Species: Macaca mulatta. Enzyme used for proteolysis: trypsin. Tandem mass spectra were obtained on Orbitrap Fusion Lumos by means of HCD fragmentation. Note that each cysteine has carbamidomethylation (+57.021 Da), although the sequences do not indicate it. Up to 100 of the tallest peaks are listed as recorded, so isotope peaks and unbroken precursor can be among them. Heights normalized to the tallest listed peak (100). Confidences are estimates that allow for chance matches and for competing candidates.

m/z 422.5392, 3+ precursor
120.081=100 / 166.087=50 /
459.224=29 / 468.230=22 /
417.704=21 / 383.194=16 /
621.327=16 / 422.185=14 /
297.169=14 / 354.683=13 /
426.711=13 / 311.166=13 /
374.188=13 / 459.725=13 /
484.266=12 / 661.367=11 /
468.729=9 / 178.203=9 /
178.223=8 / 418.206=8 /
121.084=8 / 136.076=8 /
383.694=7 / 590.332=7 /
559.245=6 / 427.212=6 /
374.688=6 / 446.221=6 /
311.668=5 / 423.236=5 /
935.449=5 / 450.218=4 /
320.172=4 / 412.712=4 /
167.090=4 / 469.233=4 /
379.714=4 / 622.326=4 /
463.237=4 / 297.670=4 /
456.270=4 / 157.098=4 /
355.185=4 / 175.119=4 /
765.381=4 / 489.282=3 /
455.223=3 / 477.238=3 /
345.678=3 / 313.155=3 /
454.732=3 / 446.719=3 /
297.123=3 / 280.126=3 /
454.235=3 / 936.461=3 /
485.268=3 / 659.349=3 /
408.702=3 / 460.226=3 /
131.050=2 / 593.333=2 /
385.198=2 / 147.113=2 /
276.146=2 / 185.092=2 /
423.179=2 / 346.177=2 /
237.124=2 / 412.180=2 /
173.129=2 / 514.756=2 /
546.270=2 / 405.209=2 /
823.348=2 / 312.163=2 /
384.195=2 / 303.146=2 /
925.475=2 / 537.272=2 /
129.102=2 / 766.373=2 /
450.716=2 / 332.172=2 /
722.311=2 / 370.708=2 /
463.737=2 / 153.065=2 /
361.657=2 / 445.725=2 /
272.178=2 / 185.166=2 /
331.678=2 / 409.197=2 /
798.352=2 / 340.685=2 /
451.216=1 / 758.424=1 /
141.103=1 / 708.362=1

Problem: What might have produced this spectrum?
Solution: NRNVHSGSTFF
Certainty: 99%
Competing matches: none found

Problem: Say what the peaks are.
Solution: y1+ at 166.09 | y2+ at 313.16 | b3+ at 385.20 | b4+ at 484.27 | b5+ at 621.33 | b5++ at 311.17 | b6+ at 708.36 | b6++ at 354.68 | b7+ at 765.38 | b7++ at 383.19 | b8++ at 426.71 | b9++ at 477.24 | b6-H2O++ at 345.68 | b7-H2O++ at 374.19 | b8-H2O++ at 417.70 | b9-H2O+ at 935.45 | b9-H2O++ at 468.23 | a4+ at 456.27 | a5+ at 593.33 | imm. F at 120.08 | imm. F isotope at 121.08 | y1+ isotope at 167.09 | b5++ isotope at 311.67 | b6-H2O++ isotope at 346.18 | b6++ isotope at 355.19 | b7-H2O++ isotope at 374.69 | b7++ isotope at 383.69 | b7++ 2nd isotope at 384.20 | b8-H2O++ isotope at 418.21 | b8++ isotope at 427.21 | b9-H2O++ isotope at 468.73 | b9-H2O++ 2nd isotope at 469.23 | b4+ isotope at 485.27 | b5+ isotope at 622.33

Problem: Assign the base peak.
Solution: You are looking at imm. F at m/z 120.081, which corresponds to the immonium ion of phenylalanine.

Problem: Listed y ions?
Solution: y1 and y2.

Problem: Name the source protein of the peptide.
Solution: Inter-alpha-trypsin inhibitor heavy chain 4 (ITIH4, F7GAG4), residues 615 to 625 (not unique: other genes encoding it, 1).